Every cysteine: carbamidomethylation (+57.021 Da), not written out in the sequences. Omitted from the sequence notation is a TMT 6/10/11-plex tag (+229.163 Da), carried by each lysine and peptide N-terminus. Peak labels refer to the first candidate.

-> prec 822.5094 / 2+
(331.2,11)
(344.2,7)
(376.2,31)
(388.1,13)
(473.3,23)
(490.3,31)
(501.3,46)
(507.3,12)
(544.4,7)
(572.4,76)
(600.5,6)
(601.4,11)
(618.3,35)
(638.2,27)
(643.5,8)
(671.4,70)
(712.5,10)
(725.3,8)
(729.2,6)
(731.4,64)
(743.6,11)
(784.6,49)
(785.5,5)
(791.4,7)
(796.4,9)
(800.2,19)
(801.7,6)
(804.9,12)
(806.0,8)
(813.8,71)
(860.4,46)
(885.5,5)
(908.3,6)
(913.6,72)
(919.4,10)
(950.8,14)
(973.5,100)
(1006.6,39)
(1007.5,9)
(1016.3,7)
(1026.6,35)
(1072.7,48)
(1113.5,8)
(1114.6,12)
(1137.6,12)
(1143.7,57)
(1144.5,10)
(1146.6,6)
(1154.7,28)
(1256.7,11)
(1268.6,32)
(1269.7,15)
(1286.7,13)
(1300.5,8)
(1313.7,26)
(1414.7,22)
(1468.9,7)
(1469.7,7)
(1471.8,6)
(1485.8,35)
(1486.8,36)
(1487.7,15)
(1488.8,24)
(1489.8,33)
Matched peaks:
ion	m/z
y(1) +K	376.2
y(2) +N	490.3
y(3) +Q	618.3
y(4) +L	731.4
y(5) +E	860.4
y(6) +L	973.5
y(7) +V	1072.7
y(8) +A	1143.7
y(9) +L	1256.7
y(10) +G	1313.7
b(1) +T	331.2
b(2) +G	388.1
b(3) +L	501.3
b(4) +A	572.4
b(5) +V	671.4
b(6) +L	784.6
b(7) +E	913.6
b(8) +L	1026.6
b(9) +Q	1154.7
b(10) +N	1268.6
y(3)-NH3	601.4
b(9)-NH3	1137.6
a(4)	544.4
a(7)	885.5
a(3) or y(2)-NH3	473.3
precursor-H2O 2+	813.8
b(6) iso1	785.5
y(8) iso1	1144.5
b(10) iso1	1269.7
Peptide call: TGLAVLELQNK
ID confidence: 99%
Modifications: only the fixed ones
Matched intensity: 69%
Bonds covered: 10 of 10
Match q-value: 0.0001

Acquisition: This one is from Homo sapiens. Sample details: run type: fraction series; strain: Jurkat; material: cells; health: T-cell acute lymphoblastic leukemia cell line; time: 4 hours; tmt channels: vehicle (DMSO) x3, ALV1 1 µM, ALV2 1 µM; fraction: 6. The protein sample was treated with trypsin for digestion. MS instrument: Orbitrap Fusion Lumos | fragmentation: CID. Fragment tolerance: 0.5 m/z.